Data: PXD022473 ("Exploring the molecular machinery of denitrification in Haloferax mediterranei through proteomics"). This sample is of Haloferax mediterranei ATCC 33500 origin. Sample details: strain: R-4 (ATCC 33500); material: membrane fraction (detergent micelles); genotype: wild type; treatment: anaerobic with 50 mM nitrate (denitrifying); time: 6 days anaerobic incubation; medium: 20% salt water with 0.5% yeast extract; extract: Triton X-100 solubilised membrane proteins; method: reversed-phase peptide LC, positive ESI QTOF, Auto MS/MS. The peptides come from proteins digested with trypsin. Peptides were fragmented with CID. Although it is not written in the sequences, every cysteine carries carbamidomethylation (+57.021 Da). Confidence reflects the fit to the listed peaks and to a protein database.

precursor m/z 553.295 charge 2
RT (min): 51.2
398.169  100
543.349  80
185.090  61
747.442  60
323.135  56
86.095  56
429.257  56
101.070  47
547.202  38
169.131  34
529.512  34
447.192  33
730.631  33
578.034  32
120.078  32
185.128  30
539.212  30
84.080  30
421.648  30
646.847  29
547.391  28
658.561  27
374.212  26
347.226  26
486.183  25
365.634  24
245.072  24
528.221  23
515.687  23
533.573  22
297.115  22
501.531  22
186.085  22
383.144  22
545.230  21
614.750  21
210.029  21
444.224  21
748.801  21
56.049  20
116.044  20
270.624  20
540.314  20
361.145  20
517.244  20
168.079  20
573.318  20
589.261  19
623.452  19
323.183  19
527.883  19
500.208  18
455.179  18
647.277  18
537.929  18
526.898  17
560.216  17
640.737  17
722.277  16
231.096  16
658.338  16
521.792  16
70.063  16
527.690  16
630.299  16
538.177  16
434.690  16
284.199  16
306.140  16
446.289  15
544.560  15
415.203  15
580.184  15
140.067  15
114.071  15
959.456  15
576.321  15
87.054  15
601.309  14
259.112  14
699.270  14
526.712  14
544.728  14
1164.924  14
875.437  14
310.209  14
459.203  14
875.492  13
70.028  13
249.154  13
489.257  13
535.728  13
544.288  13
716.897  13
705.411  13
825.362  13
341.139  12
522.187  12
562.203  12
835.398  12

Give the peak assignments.
398.17,b4-H2O
543.35,y5
747.44,y7
86.10,Imm-L/I
101.07,Imm-Q
120.08,Imm-F
84.08,Imm-K-NH3
347.23,y3
545.23,b5-H2O
231.10,b2
70.06,Imm-P
446.29,y4
310.21,PVL internal
875.49,y8
544.29,parent-H2O++
341.14,b3-H2O

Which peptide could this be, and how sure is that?
ETQGFPVLSK, 90%

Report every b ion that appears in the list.
b2.

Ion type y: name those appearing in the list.
y3, y4, y5, y7 and y8.

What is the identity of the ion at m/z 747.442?
The ion observed at m/z 747.442 is y7. It represents the last 7 residues (GFPVLSK), charge 1+.

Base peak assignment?
The identity of the m/z 398.169 peak is b4-H2O: the first 4 residues (ETQG), charge 1+ after loss of water.